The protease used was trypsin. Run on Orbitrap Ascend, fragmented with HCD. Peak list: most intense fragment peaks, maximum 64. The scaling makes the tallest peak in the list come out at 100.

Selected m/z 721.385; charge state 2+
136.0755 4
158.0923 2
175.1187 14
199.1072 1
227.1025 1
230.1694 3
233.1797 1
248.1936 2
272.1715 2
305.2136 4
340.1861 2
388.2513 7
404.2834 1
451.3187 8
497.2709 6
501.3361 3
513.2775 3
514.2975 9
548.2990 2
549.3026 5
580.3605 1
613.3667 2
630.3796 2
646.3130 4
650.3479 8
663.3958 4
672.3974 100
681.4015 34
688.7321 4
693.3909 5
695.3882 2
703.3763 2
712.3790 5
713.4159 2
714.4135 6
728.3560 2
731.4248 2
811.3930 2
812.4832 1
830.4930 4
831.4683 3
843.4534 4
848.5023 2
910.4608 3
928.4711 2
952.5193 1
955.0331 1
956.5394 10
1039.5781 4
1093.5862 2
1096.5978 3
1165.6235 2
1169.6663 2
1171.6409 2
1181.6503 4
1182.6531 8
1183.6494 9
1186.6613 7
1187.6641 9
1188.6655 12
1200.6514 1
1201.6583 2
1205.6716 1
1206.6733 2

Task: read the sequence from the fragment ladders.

Taking the precursor at m/z 721.385 with its charge of 2+, we get a neutral mass of 1440.755 Da.

y-ion series, C-terminus onward, starting at 19.018 (water plus a proton):
y1 175.1187: +156.1009 = R
y 514.2975: +339.1788 = a stretch that the mass alone does not identify
y 613.3667: +99.0692 = V
y 714.4135: +101.0468 = T
y 843.4534: +129.0399 = E
y 956.5394: +113.0860 = L/I
MH+ minus the last y ion: 485.22 = T(+79.97) with the terminal +304.21

b ladder as read from the N-terminus, with a proton (1.007) as the base:
b 728.3560: +727.3487 = a stretch that the mass alone does not identify
b 928.4711: +200.1151 = a mass that would fit L/I + S, or T + V

Result: (tmtpro)-T(ph)LETV{339.1788}R, incomplete where a mass is shown. I and L are not distinguished.

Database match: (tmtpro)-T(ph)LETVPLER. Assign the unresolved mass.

- PLE: calculated 339.179, observed 339.1788
Its calculated mass is 1440.755 Da, and the precursor gives 1440.755.

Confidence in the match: 99%
Assigned peaks:
175.1187: y(1)
514.2975: y(4)
613.3667: y(5)
714.4135: y(6)
843.4534: y(7)
956.5394: y(8)
728.3560: b(3)
928.4711: b(5)
158.0923: y(1)-NH3
497.2709: y(4)-NH3
501.3361: b(2)-H3PO4
630.3796: b(3)-H3PO4
731.4248: b(4)-H3PO4
811.3930: b(4)-H2O
830.4930: b(5)-H3PO4
910.4608: b(5)-H2O
1169.6663: b(8)-H3PO4
672.3974: precursor-H3PO4^2+
712.3790: precursor-H2O^2+
340.1861: internal PLE
305.2136: tag ion